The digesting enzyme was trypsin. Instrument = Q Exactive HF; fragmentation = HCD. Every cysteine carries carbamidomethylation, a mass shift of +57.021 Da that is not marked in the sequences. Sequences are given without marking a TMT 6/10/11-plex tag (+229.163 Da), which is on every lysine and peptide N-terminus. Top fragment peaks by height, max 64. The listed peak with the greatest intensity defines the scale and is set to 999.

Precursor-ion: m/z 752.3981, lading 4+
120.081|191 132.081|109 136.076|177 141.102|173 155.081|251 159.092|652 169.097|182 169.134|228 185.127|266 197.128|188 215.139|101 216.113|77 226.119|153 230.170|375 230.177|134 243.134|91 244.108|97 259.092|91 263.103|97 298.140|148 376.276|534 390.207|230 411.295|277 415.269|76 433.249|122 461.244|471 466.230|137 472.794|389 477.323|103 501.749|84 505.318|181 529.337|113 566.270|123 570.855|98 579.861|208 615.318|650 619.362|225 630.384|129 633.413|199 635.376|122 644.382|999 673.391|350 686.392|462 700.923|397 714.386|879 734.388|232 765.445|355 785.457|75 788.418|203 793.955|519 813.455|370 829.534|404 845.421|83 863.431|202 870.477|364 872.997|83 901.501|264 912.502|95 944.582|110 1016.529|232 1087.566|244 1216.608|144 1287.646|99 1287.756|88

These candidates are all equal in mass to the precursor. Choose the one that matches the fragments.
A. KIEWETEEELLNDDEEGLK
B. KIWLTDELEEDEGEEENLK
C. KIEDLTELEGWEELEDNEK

Candidate C, KIEDLTELEGWEELEDNEK.

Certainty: almost certain, 99%
Fragment annotation: 159.092 (immonium W) | 230.170 (cleaved tag) | 376.276 (y_1) | 472.794 (b_4++) | 505.318 (y_2) | 529.337 (b_5++) | 570.855 (b_6-H2O++) | 579.861 (b_6++) | 619.362 (y_3) | 635.376 (b_7-H2O++) | 644.382 (b_7++) | 700.923 (b_8++) | 734.388 (y_4) | 765.445 (b_9++) | 793.955 (b_10++) | 845.421 (y_5-H2O) | 863.431 (y_5) | 944.582 (b_4) | 1287.756 (b_7)